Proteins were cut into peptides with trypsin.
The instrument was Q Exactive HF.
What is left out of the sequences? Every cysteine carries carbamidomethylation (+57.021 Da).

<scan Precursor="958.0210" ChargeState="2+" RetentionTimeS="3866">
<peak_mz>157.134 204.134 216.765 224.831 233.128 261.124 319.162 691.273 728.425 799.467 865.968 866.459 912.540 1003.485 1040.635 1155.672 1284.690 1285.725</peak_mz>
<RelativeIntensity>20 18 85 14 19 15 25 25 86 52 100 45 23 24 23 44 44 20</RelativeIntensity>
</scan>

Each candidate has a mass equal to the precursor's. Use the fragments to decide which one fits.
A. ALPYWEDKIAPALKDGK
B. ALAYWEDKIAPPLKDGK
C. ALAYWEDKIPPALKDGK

A
Matched b and y ions per candidate: 10 for A, 3 for B and 4 for C.

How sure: near certain
Annotation:
y(15)++	865.968
y(7)+	728.425
y(8)+	799.467
y(12)+	1284.690
y(11)+	1155.672
y(3)+	319.162
internal PYWED	691.273
b(8)+	1003.485
y(10)+	1040.635
y(9)+	912.540
a(2)+	157.134
internal PY-CO	233.128
y(2)+	204.134
internal PY	261.124